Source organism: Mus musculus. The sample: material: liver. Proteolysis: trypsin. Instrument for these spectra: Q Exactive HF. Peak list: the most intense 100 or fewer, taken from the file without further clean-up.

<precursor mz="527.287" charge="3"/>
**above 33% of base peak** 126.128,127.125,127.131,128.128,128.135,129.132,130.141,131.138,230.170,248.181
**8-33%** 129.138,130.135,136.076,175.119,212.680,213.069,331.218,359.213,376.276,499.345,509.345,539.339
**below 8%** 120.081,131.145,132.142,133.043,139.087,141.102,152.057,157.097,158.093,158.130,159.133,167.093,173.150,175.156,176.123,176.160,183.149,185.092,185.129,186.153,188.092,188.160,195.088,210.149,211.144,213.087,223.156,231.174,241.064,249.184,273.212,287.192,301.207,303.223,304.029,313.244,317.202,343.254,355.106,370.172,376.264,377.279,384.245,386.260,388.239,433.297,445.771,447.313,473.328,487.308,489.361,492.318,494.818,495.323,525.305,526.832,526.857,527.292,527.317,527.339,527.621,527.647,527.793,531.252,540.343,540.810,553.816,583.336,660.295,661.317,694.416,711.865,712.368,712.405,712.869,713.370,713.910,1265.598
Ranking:
  (+229.16)-GFK(+229.16)EEGSPDR - probable, 90%
Molecular formula: C63[13C]8H112N16[15N]2O22
Calculated mass: 1578.8408 Da
Intensity explained: 70%
Bond coverage: 5 of 9
Protein's organism: Mus musculus
Residues the ladder does not order: F2-E4, S7-D9
Interpreted peaks:
  120.08 imm F
  126.13 tag reporter
  127.13 tag reporter
  127.13 tag reporter
  128.13 tag reporter
  128.14 tag reporter
  129.13 tag reporter
  129.14 tag reporter
  130.14 tag reporter
  130.14 tag reporter
  131.14 tag reporter
  131.15 tag reporter
  132.14 tag reporter+i
  158.09 y1-NH3
  175.12 y1
  176.12 y1+i
  230.17 intact tag
  231.17 intact tag+i
  287.19 b1
  370.17 y3-NH3
  525.31 b5(2+)
  531.25 y5
  553.82 b6(2+)
  660.30 y6